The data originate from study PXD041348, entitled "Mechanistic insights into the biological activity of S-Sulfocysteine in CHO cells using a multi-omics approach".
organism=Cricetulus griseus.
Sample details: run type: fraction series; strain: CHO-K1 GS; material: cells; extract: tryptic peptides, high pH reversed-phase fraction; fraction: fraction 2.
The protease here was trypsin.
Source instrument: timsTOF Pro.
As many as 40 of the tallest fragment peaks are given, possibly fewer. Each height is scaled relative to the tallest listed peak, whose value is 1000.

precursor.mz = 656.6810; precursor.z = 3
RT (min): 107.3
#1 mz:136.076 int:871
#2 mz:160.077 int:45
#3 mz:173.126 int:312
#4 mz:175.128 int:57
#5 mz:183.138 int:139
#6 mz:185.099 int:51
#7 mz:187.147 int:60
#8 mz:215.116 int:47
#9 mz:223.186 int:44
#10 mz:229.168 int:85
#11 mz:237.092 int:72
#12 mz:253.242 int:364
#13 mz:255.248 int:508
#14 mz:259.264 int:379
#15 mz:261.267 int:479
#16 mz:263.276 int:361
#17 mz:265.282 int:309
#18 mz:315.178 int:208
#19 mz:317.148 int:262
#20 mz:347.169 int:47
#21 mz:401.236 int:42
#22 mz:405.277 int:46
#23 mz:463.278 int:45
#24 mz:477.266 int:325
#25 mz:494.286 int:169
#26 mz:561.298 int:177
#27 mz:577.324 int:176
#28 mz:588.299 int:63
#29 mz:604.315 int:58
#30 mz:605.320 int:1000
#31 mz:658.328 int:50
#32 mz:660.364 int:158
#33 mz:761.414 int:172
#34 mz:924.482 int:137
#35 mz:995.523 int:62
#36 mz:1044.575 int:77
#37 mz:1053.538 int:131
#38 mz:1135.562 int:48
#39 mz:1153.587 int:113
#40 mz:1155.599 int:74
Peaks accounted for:
y3 +DGR: 347.17
y5 +TL: 561.30
y6 +V: 660.36
y7 +T: 761.41
y8 +Y: 924.48
y9 +A: 995.52
y11 +TG: 1153.59
b2 +[TMTpro]-GD: 477.27
b3 +Q: 605.32
b8: 1044.58
y2-NH3: 215.12
y11-H2O: 1135.56
b3-NH3: 588.30
a3: 577.32
Imm-Y: 136.08
Sequence: [TMTpro]-GDQPLTGAYTVTLDGR [0.99]
Modified residues: a TMTpro tag on the N-terminus
Molecular formula: C79[13C]7H139N21[15N]2O29
Precursor mass error: -3.7 ppm
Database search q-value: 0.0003
Peptide ends: one end was not made by the enzyme
Order taken from the database: G1-D2, P4-L5, T6-G7, T12-L13, D14-R16